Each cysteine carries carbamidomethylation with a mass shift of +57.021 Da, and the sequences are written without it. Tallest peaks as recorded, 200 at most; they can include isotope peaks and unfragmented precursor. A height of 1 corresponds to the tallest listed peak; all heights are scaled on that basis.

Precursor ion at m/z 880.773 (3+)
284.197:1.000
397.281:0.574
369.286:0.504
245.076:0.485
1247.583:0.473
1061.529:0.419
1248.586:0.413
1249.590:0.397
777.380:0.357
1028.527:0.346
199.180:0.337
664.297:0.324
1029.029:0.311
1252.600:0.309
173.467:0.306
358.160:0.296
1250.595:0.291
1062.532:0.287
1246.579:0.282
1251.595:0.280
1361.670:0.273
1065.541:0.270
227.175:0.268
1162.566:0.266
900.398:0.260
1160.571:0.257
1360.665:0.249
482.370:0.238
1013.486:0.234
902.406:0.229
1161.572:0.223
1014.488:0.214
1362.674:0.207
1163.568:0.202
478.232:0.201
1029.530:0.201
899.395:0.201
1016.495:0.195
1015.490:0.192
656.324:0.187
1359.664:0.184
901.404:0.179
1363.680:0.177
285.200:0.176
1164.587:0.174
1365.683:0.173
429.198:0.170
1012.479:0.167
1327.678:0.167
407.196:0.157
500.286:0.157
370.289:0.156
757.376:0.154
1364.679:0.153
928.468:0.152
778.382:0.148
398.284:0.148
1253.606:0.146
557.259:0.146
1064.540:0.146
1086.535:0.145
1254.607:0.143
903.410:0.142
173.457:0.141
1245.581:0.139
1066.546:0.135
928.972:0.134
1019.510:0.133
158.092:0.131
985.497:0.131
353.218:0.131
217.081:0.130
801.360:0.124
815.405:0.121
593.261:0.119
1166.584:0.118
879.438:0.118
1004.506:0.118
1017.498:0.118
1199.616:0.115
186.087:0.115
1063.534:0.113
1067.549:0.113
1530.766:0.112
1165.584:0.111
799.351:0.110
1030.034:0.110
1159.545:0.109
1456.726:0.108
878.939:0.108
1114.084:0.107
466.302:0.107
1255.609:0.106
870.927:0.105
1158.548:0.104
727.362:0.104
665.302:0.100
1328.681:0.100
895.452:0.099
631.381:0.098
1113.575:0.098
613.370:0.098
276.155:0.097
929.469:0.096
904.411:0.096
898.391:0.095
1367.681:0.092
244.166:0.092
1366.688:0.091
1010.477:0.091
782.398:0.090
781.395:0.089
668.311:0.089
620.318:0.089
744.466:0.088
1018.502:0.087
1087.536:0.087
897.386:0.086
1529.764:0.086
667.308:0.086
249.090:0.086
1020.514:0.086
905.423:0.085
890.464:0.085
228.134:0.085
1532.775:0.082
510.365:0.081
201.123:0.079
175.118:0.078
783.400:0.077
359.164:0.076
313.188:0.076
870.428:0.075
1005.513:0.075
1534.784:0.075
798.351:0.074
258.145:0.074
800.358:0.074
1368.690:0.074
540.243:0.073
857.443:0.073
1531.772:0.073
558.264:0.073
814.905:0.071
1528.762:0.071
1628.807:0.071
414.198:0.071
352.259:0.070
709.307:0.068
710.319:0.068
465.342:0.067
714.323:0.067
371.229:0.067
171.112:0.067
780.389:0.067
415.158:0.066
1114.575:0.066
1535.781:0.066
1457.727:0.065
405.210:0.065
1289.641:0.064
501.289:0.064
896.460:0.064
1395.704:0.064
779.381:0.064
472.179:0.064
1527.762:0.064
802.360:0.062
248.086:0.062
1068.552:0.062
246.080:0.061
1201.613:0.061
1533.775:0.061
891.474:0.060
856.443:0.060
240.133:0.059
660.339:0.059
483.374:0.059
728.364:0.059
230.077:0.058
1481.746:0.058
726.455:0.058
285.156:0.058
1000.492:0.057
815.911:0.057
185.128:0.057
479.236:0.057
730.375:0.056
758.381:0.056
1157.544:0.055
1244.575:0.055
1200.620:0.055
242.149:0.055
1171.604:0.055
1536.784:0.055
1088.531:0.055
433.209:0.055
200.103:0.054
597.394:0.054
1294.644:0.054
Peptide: NANDGISLVQTAEGALTEVHSMLNR 99%
Modifications: none
Calculated mass: 2639.2973 Da
Explained intensity: 18%
Bonds covered: 17 of 24
Precursor neutral mass: 2639.297 Da
Residues whose order the peaks leave open: N1-A2, N3-D4, S7-L8, G14-A15, S21-N24
Annotation: a2 = 158.09, y1 = 175.12, b2 = 186.09, b4 = 415.16, b5 = 472.18, y5 = 620.32, y6 = 757.38, y6 13C = 758.38, y15++ = 814.91, y15++ 13C = 815.41, y15++ 13C2 = 815.91, y7 = 856.44, y16-NH3++ = 870.43, y16-NH3++ 13C = 870.93, y16++ = 878.94, y16++ 13C = 879.44, y17++ = 928.47, y17++ 13C = 928.97, y17++ 13C2 = 929.47, y8 = 985.50, y19-H2O++ = 1019.51, y19++ = 1028.53, y19++ 13C = 1029.03, y19++ 13C2 = 1029.53, y19++ 13C3 = 1030.03, y9 = 1086.54, y9 13C = 1087.54, y9 13C2 = 1088.53, y21++ = 1113.58, y21++ 13C = 1114.08, y22-NH3++ = 1162.57, b12-H2O = 1166.58, y10 = 1199.62, y10 13C = 1200.62, y10 13C2 = 1201.61, y12 = 1327.68, y12 13C = 1328.68, y13 = 1456.73, y13 13C = 1457.73, y14 = 1527.76, y14 13C = 1528.76, y14 13C2 = 1529.76, y14 13C3 = 1530.77, y15 = 1628.81

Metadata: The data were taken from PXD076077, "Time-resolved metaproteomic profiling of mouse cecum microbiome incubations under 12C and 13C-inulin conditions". Cecal microbial cells incubated anaerobically at 37 °C in 10-fold diluted Gifu medium with 4 g/l inulin or U-13C-inulin; proteins trypsin-digested; label-free DDA LC-MS/MS on Orbitrap Fusion. Proteins were proteolysed with trypsin. These are HCD spectra acquired on Orbitrap Fusion.